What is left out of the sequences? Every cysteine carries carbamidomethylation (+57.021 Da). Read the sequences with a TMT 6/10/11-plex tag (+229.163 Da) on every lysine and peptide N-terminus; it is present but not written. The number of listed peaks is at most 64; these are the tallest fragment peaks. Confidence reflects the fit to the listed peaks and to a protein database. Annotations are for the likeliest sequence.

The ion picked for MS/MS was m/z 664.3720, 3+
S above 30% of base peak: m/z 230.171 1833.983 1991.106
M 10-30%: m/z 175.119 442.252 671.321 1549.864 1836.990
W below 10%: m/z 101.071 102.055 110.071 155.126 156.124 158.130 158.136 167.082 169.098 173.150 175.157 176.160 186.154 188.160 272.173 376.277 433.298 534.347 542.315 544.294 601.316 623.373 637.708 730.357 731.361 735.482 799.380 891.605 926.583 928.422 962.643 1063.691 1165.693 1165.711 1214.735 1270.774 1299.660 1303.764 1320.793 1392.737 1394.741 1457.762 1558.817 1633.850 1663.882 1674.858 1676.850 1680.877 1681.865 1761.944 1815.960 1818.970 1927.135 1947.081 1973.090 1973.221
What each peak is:
p	1991.11
tag ion	230.17
b2	442.25
y11	1549.86
b5	671.32
y8	1320.79
y6	1063.69
y3	534.35
y2	433.30
y1	376.28
b10	1457.76
y4	891.61
y5	962.64
b7	928.42
immonium Q	101.07
y8-NH3	1303.76
b11	1558.82
b6	799.38
immonium E	102.06
ID: PDGGDQETAKTGK
Estimated confidence: firm
Elemental formula: C76[13C]12H146N19[15N]3O29; Monoisotopic mass: 1990.0940 Da; Share of listed intensity explained: 51%; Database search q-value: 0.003; Protein's organism: Homo sapiens; Measured neutral mass: 1990.094 Da; Order taken from the database: P1-D2, G3-D5

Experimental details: This sample is of Homo sapiens origin. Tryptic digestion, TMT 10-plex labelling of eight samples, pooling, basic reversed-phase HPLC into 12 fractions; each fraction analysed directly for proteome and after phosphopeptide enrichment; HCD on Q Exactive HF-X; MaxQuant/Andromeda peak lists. Recorded for this sample: strain: iPSC line with NKX2-1 GFP and SFTPC tdTomato reporters; material: iPSC-derived alveolar epithelial type 2 cells; genotype: doxycycline-inducible KRAS G12D in AAVS1; extract: whole proteome; tmt mix: doxycycline vs vehicle. The sample was digested using trypsin. The peptides were measured on Q Exactive HF-X. Where isotope peaks gave a fragment's charge, it was converted to its singly charged m/z.